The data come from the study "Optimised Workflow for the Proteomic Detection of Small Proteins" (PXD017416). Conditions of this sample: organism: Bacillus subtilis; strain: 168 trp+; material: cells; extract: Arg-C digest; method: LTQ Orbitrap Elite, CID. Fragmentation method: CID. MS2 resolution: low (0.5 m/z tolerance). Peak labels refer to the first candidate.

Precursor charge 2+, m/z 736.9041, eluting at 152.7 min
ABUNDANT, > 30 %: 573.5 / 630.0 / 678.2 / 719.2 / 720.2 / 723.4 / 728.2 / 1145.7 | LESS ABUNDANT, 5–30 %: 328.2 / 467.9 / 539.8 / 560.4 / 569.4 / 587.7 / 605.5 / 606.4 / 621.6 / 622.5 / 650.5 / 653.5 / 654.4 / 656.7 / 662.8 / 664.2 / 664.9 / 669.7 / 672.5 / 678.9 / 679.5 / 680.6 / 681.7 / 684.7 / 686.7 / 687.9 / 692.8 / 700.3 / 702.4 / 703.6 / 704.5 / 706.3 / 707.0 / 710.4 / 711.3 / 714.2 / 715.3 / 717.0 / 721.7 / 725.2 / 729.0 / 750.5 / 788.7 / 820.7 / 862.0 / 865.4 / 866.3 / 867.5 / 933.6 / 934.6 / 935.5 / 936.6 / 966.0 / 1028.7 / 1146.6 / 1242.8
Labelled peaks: 560.4 = y_5, 723.4 = y_6 +Y, 933.6 = y_8 +PI, 1145.7 = y_10 +PD, 573.5 = y_10 2+, 630.0 = y_11 2+ +L, 679.5 = y_12 2+ +V, 328.2 = b_3 +DVL, 750.5 = b_7, 1242.8 = b_11, 728.2 = p-H2O 2+, 934.6 = y_8 isotope, 1146.6 = y_10 isotope
Call: DVLPDPIYNSKLV
ID confidence: 0.99
Modifications: none
Elemental formula: C68H109N15O21
Theoretical neutral mass: 1471.7922 Da
Cleavages seen: 7 of 12
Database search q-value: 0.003
Peptide ends: one end was not made by the enzyme